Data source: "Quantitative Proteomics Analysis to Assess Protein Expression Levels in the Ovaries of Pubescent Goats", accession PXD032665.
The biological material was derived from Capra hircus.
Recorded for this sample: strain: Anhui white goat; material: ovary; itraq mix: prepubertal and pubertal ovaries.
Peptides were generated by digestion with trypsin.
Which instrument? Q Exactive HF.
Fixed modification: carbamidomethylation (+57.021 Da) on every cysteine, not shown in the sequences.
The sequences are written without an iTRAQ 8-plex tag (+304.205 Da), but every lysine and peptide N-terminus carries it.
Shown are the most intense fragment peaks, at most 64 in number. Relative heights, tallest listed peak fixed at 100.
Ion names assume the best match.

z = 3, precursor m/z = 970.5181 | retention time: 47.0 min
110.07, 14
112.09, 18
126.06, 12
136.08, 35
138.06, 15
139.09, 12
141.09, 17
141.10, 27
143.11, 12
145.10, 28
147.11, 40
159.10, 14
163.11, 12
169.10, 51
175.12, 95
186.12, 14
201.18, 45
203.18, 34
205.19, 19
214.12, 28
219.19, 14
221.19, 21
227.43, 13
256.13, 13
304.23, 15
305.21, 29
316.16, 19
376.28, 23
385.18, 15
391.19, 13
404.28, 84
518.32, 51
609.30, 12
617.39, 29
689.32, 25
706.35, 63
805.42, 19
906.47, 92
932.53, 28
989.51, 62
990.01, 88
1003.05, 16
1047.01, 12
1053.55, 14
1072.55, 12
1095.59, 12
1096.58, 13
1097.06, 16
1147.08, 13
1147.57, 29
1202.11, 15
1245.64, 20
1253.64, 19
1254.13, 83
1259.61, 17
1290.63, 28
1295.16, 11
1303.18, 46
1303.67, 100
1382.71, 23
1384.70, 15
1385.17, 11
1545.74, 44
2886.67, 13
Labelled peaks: 175.12: y1 | 391.19: y3 | 609.30: y5 | 706.35: y6 | 805.42: y7 | 906.47: y8 | 1290.63: y12 | 689.32: y13(2+) | 1545.74: y15 | 989.51: y18(2+) | 1047.01: y19(2+) | 1147.08: y21(2+) | 1253.64: y23(2+) | 404.28: b1 | 518.32: b2 | 617.39: b3 | 932.53: b6 | 1095.59: b7 | 1303.67: b22(2+) | 1295.16: b22-NH3(2+) | 376.28: a1 | 141.10: int(PA-CO) | 169.10: int(PA) | 186.12: int(NV-CO) | 214.12: int(NV) | 256.13: int(PAS) | 112.09: immonium R-NH3 | 136.08: immonium Y | 990.01: y18(2+) 13C
Peptide matches: {"VNVTVDYIRPASPATDTVPAFSER": "99%"}
Mods: only the fixed ones
Formula: C122[13C]7H205N34[15N]O41
Monoisotopic mass: 2908.5237 Da
Precursor mass error: +3.0 ppm
Matched intensity: 60%
Backbone bonds with an ion: 16 of 23
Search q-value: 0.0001
Precursor neutral mass: 2908.532 Da